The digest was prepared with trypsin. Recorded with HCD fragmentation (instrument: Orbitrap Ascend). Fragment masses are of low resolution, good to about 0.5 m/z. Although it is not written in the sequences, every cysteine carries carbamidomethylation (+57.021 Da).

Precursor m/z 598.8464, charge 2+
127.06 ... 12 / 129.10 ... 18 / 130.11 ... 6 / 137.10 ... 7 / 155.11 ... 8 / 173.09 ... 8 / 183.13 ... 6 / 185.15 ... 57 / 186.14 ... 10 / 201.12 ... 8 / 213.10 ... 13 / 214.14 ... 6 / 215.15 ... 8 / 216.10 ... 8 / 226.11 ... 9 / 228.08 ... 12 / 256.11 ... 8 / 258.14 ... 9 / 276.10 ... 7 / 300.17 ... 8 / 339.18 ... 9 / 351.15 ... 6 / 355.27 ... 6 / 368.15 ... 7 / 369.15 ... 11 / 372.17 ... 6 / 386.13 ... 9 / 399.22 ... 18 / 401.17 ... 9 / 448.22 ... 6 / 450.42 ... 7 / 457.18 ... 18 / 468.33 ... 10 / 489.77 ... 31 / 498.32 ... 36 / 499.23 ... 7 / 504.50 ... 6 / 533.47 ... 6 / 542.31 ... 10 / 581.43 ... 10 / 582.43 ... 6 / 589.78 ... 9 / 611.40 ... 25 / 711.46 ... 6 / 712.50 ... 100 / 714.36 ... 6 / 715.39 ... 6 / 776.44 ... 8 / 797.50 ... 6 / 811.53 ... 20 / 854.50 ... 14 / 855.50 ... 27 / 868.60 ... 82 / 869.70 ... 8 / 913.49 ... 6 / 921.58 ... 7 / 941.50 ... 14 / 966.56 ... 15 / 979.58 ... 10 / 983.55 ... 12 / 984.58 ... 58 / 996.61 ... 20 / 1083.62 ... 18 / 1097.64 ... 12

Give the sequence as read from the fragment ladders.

Precursor m/z = 598.8464, charge = 2+, neutral mass = 1195.678 Da.

y ladder from the C-terminus, baseline water + proton = 19.018:
y(n) 185.15: +166.13 = a stretch that the mass alone does not identify
y(n) 300.17: +115.02 = D
y(n) 399.22: +99.05 = V
y(n) 498.32: +99.10 = V
y(n) 611.40: +113.08 = L/I
y(n) 712.50: +101.10 = T
y(n) 811.53: +99.03 = V
y(n) 868.60: +57.07 = G
y(n) 996.61: +128.01 = K/Q
y(n) 1083.62: +87.01 = S
Step from the last y ion to MH+: 113.07 = L/I

b series, N-terminal residue first, counted from a proton (1.007):
b2 201.12: +200.11 = perhaps A + E, or L/I + S, or T + V (order unknown)
b4 386.13: +185.01 = perhaps A + N, or G + K/Q (order unknown)

The steps fix LS(K/Q)GVTLVVD[gap 166.13], where a mass stands for residues that they leave open. L stands for leucine or isoleucine, which have the same mass.

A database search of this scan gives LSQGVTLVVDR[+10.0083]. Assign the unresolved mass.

166.13 = R[+10.0083] (calculated 166.109)
Total: 1195.680 Da calculated, 1195.678 Da from the precursor.

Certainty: very strong
Fragment assignments:
a2+ 173.09
b2-H2O+ 183.13
y1+ 185.15
b2+ 201.12
y2+ 300.17
b4-H2O+ 368.15
b4-NH3+ 369.15
b4+ 386.13
y3+ 399.22
b5-NH3+ 468.33
y9-H2O++ 489.77
y4+ 498.32
y4+ isotope 499.23
y10-H2O++ 533.47
y10++ 542.31
parent-H2O++ 589.78
y5+ 611.40
y6+ 712.50
y7+ 811.53
y8+ 868.60
y8+ isotope 869.70
y9-NH3+ 979.58
a10+ 984.58
y9+ 996.61
y10+ 1083.62